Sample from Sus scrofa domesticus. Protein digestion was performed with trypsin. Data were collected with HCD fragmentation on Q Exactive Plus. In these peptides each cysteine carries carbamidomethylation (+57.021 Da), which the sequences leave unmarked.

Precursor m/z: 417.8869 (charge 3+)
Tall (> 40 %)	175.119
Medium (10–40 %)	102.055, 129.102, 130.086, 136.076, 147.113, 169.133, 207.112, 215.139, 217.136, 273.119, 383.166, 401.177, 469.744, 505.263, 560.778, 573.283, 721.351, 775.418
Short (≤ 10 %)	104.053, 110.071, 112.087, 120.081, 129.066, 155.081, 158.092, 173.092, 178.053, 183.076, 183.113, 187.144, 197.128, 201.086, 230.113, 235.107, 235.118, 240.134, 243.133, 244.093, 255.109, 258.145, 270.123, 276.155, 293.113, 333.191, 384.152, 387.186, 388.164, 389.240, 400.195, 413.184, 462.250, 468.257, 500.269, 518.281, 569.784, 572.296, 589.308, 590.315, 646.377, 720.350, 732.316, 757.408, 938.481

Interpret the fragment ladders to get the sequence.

The precursor's neutral mass is 1250.639 Da, given m/z 417.8869 and charge 3+.

y ladder from the C-terminus, baseline water + proton = 19.018:
y1 147.113: +128.095 = K
y2 276.155: +129.042 = E
y3 389.240: +113.085 = L/I
y4 518.281: +129.041 = E
y5 646.377: +128.096 = K
y6 775.418: +129.041 = E
y7 938.481: +163.063 = Y
Intact peptide (MH+) less the final y ion: 313.17 = a stretch that the mass alone does not identify

These singly charged ions give only part of the sequence: [313.17]YEKELEK. L = Leu or Ile.

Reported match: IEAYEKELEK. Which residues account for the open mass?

IEA accounts for the 313.17 gap (calc. 313.164).
Peptide mass: 1250.639 Da (calculated).

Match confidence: 99%
Peak assignments: E immonium 102.06; y1-H2O 129.10; y1-NH3 130.09; Y immonium 136.08; y1 147.11; a2 215.14; b2 243.13; y2-H2O 258.15; y2 276.16; int(EKE) 387.19; y3 389.24; y7++ 469.74; y4-H2O 500.27; y8++ 505.26; y4 518.28; y9-H2O++ 560.78; y9++ 569.78; y5 646.38; y6-H2O 757.41; y6 775.42; y7 938.48